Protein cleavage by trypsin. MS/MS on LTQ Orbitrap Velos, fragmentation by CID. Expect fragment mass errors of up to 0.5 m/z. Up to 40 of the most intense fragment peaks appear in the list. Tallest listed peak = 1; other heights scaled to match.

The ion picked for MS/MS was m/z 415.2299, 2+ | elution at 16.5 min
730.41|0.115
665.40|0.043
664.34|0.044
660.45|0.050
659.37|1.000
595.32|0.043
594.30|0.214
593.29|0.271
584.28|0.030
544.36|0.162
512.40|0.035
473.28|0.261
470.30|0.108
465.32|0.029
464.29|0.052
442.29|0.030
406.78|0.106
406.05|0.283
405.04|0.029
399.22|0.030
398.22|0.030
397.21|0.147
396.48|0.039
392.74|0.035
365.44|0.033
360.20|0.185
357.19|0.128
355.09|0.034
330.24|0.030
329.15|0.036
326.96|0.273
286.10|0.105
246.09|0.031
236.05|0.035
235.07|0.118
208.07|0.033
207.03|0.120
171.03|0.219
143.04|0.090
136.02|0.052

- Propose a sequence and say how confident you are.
  VADALNAR - 99%

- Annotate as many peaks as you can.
  y2+ (246.09) | y3+ (360.20) | y4+ (473.28) | y5+ (544.36) | y6+ (659.37) | y7+ (730.41) | b2+ (171.03) | b3+ (286.10) | b4+ (357.19) | b5+ (470.30) | b6+ (584.28) | a2+ (143.04) | a4+ (329.15) | a5+ (442.29) | parent-H2O++ (406.05) | y6+ isotope (660.45)

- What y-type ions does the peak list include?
  y2, y3, y4, y5, y6 and y7.